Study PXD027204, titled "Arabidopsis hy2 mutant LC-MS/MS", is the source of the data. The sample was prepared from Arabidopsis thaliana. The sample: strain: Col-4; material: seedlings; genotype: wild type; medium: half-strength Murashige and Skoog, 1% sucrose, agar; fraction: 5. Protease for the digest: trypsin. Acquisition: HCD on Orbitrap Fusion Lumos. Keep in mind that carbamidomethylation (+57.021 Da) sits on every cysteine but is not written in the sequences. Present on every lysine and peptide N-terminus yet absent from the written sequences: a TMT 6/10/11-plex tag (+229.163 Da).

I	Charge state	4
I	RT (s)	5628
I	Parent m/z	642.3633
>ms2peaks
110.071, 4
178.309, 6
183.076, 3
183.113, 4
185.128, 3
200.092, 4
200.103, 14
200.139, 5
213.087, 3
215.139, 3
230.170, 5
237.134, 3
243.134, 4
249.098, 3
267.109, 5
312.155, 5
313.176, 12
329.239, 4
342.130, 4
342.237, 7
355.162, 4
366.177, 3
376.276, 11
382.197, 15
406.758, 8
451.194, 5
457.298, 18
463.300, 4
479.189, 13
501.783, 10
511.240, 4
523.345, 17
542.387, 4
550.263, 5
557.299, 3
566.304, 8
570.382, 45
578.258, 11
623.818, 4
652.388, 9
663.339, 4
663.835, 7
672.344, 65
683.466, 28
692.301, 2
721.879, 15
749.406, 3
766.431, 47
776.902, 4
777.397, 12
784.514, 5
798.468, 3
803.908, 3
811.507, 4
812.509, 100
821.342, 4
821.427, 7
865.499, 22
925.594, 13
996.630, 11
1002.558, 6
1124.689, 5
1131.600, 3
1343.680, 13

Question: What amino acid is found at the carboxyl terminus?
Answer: Residue: lysine (K).

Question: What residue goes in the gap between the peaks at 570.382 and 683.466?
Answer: The residue mass of leucine or isoleucine (L/I) is 113.084, which matches the gap of 113.084.

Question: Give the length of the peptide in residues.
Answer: 18 residues long.

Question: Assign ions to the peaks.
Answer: y1 (376.276) | y2 (523.345) | y3 (652.388) | y4 (766.431) | y5 (865.499) | y6 (1002.558) | y6 2+ (501.783) | y7 (1131.600) | y7 2+ (566.304) | y8 2+ (623.818) | y9 (1343.680) | y9 2+ (672.344) | y10 2+ (721.879) | y12 2+ (821.427) | b1 (329.239) | b2 (457.298) | b3 (570.382) | b4 (683.466) | b5 (812.509) | b6 (925.594) | b7 (996.630) | b8 (1124.689) | y4-NH3 (749.406) | y7-H2O 2+ (557.299) | y9-H2O 2+ (663.339) | y9-NH3 2+ (663.835) | y11-H2O 2+ (776.902) | y11-NH3 2+ (777.397) | a3 (542.387) | a5 (784.514) | internal IA (185.128) | internal AQ (200.103) | internal PD (213.087) | internal LE-CO (215.139) | internal HV (237.134) | internal LE (243.134) | internal EH-H2O (249.098) | internal EH (267.109) | internal VPD (312.155) | internal PDE (342.130) | internal EHV (366.177) | internal PDEH (479.189) | internal PDEHV (578.258) | internal PDEHVN (692.301) | imm. H (110.071) | tag ion (230.170)

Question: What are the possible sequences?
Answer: VQLLEIAQVPDEHVNEFK
Match probability: 0.99
Alternatives: none in contention

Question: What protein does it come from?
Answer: UTP--glucose-1-phosphate uridylyltransferase 1 (UGP1, P57751), residues 268 to 285 (not unique: other genes encoding it, 4).

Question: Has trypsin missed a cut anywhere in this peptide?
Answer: No missed cleavages.

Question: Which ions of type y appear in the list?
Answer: y1, y2, y3, y4, y5, y6, y7, y8, y9, y10 and y12.

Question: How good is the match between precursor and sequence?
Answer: The theoretical m/z is 642.3625, which gives an error of +1.3 ppm.